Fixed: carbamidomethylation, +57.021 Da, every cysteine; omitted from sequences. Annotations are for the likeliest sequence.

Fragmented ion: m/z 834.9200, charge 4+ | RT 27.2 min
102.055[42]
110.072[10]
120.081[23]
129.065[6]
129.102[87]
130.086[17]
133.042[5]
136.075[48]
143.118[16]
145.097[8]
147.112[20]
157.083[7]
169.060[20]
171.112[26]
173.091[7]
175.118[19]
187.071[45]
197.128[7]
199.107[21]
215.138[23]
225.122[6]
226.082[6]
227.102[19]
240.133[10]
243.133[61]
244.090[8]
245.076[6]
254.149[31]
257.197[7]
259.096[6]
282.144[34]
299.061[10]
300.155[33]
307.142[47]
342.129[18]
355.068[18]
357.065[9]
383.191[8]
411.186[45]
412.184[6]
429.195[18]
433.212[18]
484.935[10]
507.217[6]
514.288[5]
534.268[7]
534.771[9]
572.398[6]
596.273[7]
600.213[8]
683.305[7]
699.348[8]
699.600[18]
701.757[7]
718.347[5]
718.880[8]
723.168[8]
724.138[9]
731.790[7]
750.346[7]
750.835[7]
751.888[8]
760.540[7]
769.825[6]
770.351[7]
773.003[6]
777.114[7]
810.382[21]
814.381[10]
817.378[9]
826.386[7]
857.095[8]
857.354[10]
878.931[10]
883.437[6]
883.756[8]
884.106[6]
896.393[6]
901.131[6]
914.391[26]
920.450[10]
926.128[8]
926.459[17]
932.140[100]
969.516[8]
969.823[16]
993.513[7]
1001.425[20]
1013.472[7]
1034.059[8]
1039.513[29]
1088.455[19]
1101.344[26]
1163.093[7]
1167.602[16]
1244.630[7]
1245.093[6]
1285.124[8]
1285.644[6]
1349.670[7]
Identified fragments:
* 129.102 = y1-H2O
* 307.142 = y2
* 187.071 = b2
* 411.186 = b4-H2O
* 102.055 = a1
* 282.144 = b3-H2O
* 300.155 = b3
* 1039.513 = y8
* 120.081 = imm F
* 810.382 = y6
* 169.060 = b2-H2O
* 147.112 = y1
* 342.129 = int PED
* 429.195 = b4
* 130.086 = y1-NH3
* 1167.602 = y9
* 920.450 = y7-H2O
* 1034.059 = y16^2+
* 857.095 = y20^3+
* 1285.124 = y20^2+
* 600.213 = int PEDEE
* 534.268 = y4
* 1349.670 = y21^2+
* 1163.093 = y18^2+
* 883.437 = b15-H2O^2+
* 133.042 = imm C(cam)
Putative peptide: EGLELPEDEEEKKKQ(deam)EEKKTKFENLCK [high, 90%]; alternatively EGLELPEDEEEKKKQEEKKTKFENLCK selected as M+1 [very low, 10%]
Molecular formula: C143H234N36O53S
Precursor error: +2.0 ppm
Bonds covered: 13 of 26
Stretches of unproven order: E1-G2, L5-P6, D8-E9, K12-K18, T20-K21, F22-E23, N24-L25

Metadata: Material from Homo sapiens was analysed. Experimental condition: material: peripheral blood mononuclear cells; treatment: inflammatory stimulation; extract: cytoplasmic protein fraction; method: Q Exactive, shotgun LC-MS/MS. The peptides result from digestion with trypsin. Precursors were fragmented using HCD.